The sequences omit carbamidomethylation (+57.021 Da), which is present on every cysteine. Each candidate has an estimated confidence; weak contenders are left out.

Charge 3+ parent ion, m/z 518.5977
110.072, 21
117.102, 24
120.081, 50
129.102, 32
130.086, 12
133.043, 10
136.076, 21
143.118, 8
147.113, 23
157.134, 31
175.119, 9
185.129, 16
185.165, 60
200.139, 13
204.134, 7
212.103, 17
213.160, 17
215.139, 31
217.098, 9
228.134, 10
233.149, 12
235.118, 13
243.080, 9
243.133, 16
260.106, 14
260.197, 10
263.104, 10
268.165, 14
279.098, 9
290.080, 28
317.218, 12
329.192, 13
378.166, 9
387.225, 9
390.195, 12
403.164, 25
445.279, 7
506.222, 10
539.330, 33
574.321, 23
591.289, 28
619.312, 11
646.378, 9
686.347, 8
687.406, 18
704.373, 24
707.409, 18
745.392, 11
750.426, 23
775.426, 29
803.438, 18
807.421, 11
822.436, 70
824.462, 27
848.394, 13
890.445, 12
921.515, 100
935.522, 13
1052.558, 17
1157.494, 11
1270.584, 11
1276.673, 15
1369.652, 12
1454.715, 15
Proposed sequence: VCEIMPHIAINEK
Estimated confidence: 0.99
Modified residues: only the fixed ones
Formula: C67H112N18O20S2
Precursor mass error: -1.9 ppm
Organism: Nematostella vectensis
Neutral mass: 1552.771 Da
Fragment annotation: 147.113: y1, 390.195: y3, 574.321: y5, 687.406: y6, 824.462: y7, 921.515: y8, 1052.558: y9, 1454.715: y12, 260.106: b2, 129.102: y1-H2O, 130.086: y1-NH3, 1276.673: y11-H2O, 403.164: internal-CEI, 110.072: imm H, 133.043: imm C(cam)

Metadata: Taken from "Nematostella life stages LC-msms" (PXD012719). Organism of origin: Nematostella vectensis. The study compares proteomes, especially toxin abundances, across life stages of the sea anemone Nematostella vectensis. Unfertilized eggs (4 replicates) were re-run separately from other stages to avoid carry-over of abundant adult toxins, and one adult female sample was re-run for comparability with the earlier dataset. Proteolysis: trypsin. The instrument was Q Exactive. Charge deconvolution was applied to those fragments whose charge was readable.